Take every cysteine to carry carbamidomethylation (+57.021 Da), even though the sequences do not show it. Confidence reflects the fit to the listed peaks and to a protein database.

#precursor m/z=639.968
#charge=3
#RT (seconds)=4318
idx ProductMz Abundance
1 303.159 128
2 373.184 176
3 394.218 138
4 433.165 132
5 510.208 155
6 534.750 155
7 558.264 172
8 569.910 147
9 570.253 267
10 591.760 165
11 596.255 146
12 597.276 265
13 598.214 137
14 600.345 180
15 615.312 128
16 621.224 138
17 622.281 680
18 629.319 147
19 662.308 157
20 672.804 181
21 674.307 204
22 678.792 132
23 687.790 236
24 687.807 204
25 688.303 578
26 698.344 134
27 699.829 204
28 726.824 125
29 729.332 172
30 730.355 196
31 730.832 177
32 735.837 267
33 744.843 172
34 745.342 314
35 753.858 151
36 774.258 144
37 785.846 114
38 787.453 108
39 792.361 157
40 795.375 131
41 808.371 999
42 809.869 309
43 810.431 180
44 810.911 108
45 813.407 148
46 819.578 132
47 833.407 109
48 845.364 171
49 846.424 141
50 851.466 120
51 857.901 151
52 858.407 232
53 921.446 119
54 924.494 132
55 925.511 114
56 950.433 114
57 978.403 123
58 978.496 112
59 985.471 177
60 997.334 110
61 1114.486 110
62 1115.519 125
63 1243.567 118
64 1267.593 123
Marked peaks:
mz,ion
394.218,b3 +HKQ
985.471,b8
1243.567,b10 +EE
622.281,b10++
687.807,b11++ +M
808.371,b13++ +LQ
857.901,b14++ +V
678.792,b11-H2O++
735.837,b12-NH3++
858.407,b14++ isotope
First choice: HKQEDSLFEEMLQVAN
Confidence: moderate
Measured neutral mass: 1916.882 Da

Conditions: Organism(s): Homo sapiens. Proteomic and phosphoproteomic profiling of esophagogastric junction adenocarcinoma tumors and paired normal adjacent tissues from patients. The design supports tumor versus normal adjacent tissue comparisons and comparison of proteomic subtypes among tumors. Sample details: material: esophagogastric junction tissue. Digested with trypsin. MS/MS acquired on autoflex.